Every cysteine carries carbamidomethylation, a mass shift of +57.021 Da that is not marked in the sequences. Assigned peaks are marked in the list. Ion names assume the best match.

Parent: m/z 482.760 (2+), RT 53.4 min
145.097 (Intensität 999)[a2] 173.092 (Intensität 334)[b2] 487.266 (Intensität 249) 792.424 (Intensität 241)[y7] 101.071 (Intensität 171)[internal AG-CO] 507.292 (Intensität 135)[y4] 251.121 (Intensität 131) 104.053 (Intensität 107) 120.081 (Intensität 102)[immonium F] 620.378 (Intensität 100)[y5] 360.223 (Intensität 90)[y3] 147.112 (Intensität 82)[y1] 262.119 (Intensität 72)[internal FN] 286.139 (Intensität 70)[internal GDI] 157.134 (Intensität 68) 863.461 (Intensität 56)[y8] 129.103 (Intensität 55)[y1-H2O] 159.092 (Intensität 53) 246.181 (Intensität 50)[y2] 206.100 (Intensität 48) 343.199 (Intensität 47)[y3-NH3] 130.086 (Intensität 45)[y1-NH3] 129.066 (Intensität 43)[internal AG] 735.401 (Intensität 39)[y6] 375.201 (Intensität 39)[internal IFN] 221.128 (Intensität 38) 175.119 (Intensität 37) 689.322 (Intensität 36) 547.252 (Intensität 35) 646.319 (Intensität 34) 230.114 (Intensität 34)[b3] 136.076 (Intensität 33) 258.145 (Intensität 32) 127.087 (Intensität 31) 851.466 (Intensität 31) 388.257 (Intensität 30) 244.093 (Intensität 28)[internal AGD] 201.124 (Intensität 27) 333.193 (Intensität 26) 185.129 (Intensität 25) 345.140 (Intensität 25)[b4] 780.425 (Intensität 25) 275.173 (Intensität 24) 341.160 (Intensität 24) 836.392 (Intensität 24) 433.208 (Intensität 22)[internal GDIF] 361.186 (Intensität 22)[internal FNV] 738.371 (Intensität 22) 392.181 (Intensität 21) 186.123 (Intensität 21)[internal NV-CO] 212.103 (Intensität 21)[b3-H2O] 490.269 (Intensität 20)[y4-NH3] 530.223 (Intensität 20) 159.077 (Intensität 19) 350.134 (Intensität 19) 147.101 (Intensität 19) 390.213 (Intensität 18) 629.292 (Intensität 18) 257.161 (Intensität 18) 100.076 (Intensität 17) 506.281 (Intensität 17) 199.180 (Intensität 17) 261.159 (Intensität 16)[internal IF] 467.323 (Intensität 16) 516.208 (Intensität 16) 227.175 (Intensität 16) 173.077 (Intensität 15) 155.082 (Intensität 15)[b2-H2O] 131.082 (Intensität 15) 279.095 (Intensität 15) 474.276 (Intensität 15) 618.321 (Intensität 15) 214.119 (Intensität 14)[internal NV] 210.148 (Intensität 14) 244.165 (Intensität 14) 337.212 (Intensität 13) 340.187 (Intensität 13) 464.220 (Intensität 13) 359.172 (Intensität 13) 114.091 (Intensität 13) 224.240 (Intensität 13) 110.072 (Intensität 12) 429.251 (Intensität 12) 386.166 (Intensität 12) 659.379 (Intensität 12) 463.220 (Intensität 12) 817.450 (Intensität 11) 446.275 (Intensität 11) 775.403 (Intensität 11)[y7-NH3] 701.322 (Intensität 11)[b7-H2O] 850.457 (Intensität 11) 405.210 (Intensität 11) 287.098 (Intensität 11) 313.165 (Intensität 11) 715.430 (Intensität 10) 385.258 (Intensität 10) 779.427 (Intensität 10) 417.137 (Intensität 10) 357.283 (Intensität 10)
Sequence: TAGDIFNVK 99%
PTMs: none | Elemental formula: C43H69N11O14 | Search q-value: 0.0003 | Measured neutral mass: 963.505 Da | Termini: one end was not made by the enzyme | Order not shown by the fragments: none

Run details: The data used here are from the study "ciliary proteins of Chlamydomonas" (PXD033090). Organism of origin: Chlamydomonas reinhardtii. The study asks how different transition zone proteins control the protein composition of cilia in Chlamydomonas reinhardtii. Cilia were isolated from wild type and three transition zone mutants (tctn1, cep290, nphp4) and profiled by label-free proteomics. Recorded for this sample: strain: 21gr (CC-1690, mt+); genotype: wild type; material: cilia. Protease: trypsin. Instrument: Q Exactive HF, HCD.